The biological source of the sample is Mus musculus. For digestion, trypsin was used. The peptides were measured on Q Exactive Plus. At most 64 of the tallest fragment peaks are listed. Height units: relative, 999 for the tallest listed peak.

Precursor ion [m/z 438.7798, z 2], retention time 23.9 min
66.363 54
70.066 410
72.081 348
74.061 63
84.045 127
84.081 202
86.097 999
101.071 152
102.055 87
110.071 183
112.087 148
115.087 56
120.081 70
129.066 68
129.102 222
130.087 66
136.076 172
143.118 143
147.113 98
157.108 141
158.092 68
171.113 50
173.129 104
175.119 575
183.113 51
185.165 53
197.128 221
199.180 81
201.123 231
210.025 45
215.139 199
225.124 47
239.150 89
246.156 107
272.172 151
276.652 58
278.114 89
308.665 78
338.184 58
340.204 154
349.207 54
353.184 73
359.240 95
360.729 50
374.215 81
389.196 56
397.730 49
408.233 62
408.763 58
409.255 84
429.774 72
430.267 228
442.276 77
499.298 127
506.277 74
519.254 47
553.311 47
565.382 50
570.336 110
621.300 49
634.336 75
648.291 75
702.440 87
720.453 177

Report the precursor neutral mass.
First m/z − 1.00728, then × 2: 875.545 Da.

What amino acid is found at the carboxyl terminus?
R (arginine).

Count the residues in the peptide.
Residues: 7.

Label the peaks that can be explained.
y1 +R	175.119
y6	720.453
y6^2+	360.729
b5	565.382
b6 +H	702.440
y1-H2O	157.108
y1-NH3	158.092
parent-H2O^2+	429.774
parent-NH3^2+	430.267
immonium P	70.066
immonium V	72.081
immonium L/I	86.097
immonium H	110.071
immonium R-NH3	112.087

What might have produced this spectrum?
RPVIVHR (confidence 85%)

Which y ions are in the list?
y1 and y6.